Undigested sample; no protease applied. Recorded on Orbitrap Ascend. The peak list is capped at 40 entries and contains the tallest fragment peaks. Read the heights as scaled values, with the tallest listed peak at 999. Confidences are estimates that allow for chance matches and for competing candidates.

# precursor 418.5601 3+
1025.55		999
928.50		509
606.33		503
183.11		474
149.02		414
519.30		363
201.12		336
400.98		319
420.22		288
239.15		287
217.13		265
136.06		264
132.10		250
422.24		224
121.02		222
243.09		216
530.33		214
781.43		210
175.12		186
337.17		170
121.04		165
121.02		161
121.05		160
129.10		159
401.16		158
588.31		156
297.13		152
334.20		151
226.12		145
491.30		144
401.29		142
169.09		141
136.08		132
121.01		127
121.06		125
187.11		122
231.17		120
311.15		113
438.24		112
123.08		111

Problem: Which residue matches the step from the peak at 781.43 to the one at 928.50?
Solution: The gap equals 147.07 and corresponds to phenylalanine (F), which has a residue mass of 147.07.

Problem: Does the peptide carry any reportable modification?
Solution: Negative.

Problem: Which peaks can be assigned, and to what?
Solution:
mz,ion
175.12,y1 +R
401.29,y3 +IL
530.33,y4 +E
334.20,y5++ +H
781.43,y6 +N
928.50,y7 +F
1025.55,y8 +P
201.12,a2

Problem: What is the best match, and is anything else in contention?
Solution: EVPFNHEILR
Chance of being right: 99%
Next best: nothing close

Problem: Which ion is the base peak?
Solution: m/z 1025.55 is assigned as y8, that is, the last 8 residues (PFNHEILR), charge 1+.

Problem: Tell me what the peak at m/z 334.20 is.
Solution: m/z 334.20 represents y5++, namely the last 5 residues (HEILR), charge 2+.